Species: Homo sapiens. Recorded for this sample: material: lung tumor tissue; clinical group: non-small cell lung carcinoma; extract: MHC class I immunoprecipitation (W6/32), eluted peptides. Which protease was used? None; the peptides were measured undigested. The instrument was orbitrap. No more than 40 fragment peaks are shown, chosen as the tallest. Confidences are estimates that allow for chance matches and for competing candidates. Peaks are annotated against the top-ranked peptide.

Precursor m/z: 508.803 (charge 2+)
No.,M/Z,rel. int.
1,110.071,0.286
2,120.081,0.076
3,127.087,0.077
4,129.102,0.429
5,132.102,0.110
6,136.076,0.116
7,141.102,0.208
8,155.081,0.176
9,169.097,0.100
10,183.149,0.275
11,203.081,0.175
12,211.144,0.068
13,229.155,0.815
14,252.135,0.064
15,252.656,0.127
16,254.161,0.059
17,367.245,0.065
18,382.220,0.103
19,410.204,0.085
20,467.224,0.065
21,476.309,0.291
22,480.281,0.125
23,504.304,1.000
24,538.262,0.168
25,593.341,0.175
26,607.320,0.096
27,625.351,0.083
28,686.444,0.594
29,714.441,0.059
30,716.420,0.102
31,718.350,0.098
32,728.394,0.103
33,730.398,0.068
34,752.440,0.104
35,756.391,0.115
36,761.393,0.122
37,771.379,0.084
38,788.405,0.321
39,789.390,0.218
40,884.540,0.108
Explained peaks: 132.102 y1; 254.161 b2; 367.245 b3; 504.304 b4; 252.656 b4^2; 714.441 b6; 476.309 a4; 686.444 a6; 110.071 imm H
Best hit: RPIHPINGL
Estimated confidence: 99%
Mods: none | Calculated monoisotopic mass: 1015.5927 Da | Explained intensity: 34% | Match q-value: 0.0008 | Protein match: Cadherin EGF LAG seven-pass G-type receptor 1 (CELSR1, Q9NYQ6) | Protein positions: 1339-1347 | Species: Homo sapiens | Measured neutral mass: 1015.591 Da | Stretches of unproven order: R1-P2, P5-I6, N7-G8